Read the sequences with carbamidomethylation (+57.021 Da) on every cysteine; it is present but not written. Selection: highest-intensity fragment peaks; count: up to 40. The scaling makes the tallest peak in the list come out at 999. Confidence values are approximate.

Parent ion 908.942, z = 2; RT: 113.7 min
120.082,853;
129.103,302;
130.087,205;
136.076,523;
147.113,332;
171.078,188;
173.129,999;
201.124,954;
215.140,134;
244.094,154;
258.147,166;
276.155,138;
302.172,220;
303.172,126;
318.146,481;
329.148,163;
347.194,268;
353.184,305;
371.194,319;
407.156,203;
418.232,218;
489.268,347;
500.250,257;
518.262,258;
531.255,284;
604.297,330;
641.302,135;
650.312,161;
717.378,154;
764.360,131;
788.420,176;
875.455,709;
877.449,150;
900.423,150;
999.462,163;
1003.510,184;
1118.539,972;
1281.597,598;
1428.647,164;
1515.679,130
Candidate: TVTSFYN(+0.98)QSAIDAAAEK
ID confidence: 0.98
Mods: deamidation on N7
Monoisotopic mass: 1815.8527 Da
Explained intensity: 79%
Source protein: Branched-chain alpha-ketoacid dehydrogenase kinase (BCKDK, O14874)
Position in protein: 49-65
Stretches of unproven order: T1-V2, S4-F5
Assignments:
m/z 147.113: y1+ +K
m/z 276.155: y2+ +E
m/z 347.194: y3+ +A
m/z 418.232: y4+ +A
m/z 489.268: y5+ +A
m/z 604.297: y6+ +D
m/z 717.378: y7+ +I
m/z 788.420: y8+ +A
m/z 875.455: y9+ +S
m/z 1003.510: y10+ +Q
m/z 1118.539: y11+ +N(+0.98)
m/z 1281.597: y12+ +Y
m/z 641.302: y12++
m/z 201.124: b2+ +TV
m/z 302.172: b3+ +T
m/z 129.103: y1-H2O+
m/z 130.087: y1-NH3+
m/z 258.147: y2-H2O+
m/z 371.194: b4-H2O+
m/z 518.262: b5-H2O+
m/z 173.129: a2+
m/z 900.423: p-NH3++
m/z 244.094: int(N(+0.98)Q)
m/z 329.148: int(DAAA)
m/z 407.156: int(YN(+0.98)Q)
m/z 120.082: imm F
m/z 136.076: imm Y

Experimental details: Sample origin: Homo sapiens. The sample: method: Q Exactive, LC-MS/MS. Digestion of the proteins employed trypsin. Precursor fragmentation: HCD.